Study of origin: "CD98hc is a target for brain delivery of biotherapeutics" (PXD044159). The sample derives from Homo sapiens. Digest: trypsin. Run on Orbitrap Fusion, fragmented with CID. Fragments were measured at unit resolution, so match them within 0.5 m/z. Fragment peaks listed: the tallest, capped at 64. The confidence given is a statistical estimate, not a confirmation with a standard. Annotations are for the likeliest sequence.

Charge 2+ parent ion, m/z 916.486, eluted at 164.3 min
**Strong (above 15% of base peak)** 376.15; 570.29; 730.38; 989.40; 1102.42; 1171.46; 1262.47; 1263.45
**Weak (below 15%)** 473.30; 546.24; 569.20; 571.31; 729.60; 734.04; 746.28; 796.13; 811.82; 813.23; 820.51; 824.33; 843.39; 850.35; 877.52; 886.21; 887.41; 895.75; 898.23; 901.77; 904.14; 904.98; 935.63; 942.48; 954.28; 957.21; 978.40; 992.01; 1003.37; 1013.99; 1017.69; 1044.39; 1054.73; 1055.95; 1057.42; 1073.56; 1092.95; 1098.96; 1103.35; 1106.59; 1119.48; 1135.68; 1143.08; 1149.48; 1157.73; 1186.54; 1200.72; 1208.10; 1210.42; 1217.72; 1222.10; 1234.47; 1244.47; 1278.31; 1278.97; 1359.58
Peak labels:
y1: 376.15
y2: 473.30
y3: 570.29
y4: 730.38
y5: 843.39
y6: 942.48
b8: 989.40
b9: 1102.42
b10: 1262.47
b11: 1359.58
b10-H2O: 1244.47
y3 iso1: 571.31
b9 iso1: 1103.35
b10 iso1: 1263.45
Matches:
1. IEEFLEEVLC(+57.02)PPK(+229.16): 0.99
PTMs: carbamidomethylation on C10 and a TMT 6/10/11-plex tag on K13; Elemental formula: C81[13C]4H135N16[15N]O25S; Bonds covered: 6 of 12; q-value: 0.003; From protein: Chloride intracellular channel protein 4 (CLIC4, Q9Y696)